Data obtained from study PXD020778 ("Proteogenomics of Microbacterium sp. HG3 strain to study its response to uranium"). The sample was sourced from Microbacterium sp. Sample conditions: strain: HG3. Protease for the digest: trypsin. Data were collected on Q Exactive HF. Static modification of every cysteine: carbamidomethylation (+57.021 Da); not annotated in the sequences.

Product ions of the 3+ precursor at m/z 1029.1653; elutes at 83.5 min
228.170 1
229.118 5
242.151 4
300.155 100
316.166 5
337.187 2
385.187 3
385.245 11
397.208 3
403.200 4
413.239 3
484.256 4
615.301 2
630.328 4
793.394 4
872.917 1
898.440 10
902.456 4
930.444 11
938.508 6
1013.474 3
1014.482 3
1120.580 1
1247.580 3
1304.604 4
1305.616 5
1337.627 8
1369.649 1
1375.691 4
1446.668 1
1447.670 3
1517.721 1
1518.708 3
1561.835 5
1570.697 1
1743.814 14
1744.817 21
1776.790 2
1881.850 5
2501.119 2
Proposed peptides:
#1 ALDIPAFSVQYHPEAAAGPHDANYLFDR 90%
Matched intensity: 74%
Cleavages seen: 9 of 27
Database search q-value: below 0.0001
Peak labels:
228.170 1 none
229.118 5 internal LD
242.151 4 none
300.155 100 b3
316.166 5 internal PAF
337.187 2 none
385.187 3 none
385.245 11 a4
397.208 3 internal DIPA
403.200 4 internal PAFS
413.239 3 b4
484.256 4 none
615.301 2 none
630.328 4 internal PAFSVQ
793.394 4 none
872.917 1 none
898.440 10 y7
902.456 4 none
930.444 11 none
938.508 6 none
1013.474 3 y8
1014.482 3 y8 13C
1120.580 1 none
1247.580 3 y10
1304.604 4 y11
1305.616 5 y11 13C
1337.627 8 none
1369.649 1 none
1375.691 4 none
1446.668 1 y13
1447.670 3 b27-NH3 2+
1517.721 1 y14
1518.708 3 none
1561.835 5 none
1570.697 1 none
1743.814 14 y16
1744.817 21 y16 13C
1776.790 2 none
1881.850 5 none
2501.119 2 none